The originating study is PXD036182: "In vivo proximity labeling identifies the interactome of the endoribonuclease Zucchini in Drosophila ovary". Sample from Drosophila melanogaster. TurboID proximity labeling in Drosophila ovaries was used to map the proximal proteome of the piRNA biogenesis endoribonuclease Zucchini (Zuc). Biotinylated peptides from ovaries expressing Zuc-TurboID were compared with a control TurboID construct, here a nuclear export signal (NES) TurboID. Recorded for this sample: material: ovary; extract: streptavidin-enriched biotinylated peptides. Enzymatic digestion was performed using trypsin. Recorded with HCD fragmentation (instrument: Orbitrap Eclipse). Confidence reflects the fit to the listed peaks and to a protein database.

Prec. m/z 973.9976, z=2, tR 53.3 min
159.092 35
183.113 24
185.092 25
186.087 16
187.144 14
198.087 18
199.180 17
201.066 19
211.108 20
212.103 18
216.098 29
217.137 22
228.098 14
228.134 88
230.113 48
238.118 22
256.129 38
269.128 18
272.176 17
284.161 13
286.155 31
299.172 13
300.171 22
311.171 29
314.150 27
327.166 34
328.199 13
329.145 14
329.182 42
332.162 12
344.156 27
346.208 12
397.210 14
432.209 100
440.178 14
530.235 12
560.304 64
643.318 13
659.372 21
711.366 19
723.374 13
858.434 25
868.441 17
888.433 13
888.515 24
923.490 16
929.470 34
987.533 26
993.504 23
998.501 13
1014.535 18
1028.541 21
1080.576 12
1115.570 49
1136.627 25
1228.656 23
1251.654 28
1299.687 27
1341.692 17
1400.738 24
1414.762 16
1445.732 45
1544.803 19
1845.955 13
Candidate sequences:
1) MLSNTTAISVAFSNLSYK (very high, 99%)
Modified residues: none
Chemical formula: C86H139N21O28S
Theoretical neutral mass: 1945.9819 Da
Precursor error: -0.7 ppm
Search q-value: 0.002
Protein: Tubulin alpha-4 chain (alphaTub67C, P06606)
Location: 388-405
Taxon: Drosophila melanogaster
Observed mass: 1945.981 Da
Stretches of unproven order: M1-S3, N4-T5, S13-L15, S16-K18
Identified fragments: 217.137 [a2], 314.150 [b3-H2O], 332.162 [b3], 397.210 [y3], 711.366 [y6], 858.434 [y7], 929.470 [y8], 1028.541 [y9], 1115.570 [y10], 1228.656 [y11], 1299.687 [y12], 1400.738 [y13]